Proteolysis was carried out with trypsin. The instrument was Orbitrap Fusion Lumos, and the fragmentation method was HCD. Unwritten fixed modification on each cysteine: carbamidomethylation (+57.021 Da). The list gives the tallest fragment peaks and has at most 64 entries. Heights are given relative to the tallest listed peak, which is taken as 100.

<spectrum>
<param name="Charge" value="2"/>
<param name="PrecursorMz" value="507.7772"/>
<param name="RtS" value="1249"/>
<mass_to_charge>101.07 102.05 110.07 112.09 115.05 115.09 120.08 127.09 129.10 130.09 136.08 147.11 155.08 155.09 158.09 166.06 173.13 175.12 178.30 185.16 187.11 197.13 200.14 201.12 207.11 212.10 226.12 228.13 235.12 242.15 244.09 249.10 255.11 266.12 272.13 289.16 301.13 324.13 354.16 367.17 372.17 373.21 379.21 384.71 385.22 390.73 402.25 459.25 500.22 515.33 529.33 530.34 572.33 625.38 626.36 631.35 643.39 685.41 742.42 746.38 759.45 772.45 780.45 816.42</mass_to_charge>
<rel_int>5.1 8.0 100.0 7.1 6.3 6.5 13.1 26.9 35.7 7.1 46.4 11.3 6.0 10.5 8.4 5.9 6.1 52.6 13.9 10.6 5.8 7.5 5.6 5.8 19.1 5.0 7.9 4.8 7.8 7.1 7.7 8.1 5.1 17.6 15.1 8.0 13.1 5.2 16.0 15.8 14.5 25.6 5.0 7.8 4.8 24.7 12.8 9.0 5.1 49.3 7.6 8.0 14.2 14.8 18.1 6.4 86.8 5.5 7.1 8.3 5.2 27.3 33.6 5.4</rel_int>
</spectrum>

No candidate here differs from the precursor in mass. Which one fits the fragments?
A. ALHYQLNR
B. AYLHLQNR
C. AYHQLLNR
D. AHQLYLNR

C - AYHQLLNR.

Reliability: near certain
Identified fragments: 175.12: y1 | 289.16: y2 | 402.25: y3 | 515.33: y4 | 643.39: y5 | 780.45: y6 | 390.73: y6++ | 372.17: b3 | 500.22: b4 | 158.09: y1-NH3 | 272.13: y2-NH3 | 385.22: y3-NH3 | 626.36: y5-NH3 | 354.16: b3-H2O | 207.11: a2 | 200.14: int LN-CO | 228.13: int LN | 242.15: int QL | 266.12: int HQ | 301.13: int YH | 379.21: int HQL | 101.07: imm(Q) | 110.07: imm(H) | 112.09: imm(R-NH3) | 136.08: imm(Y)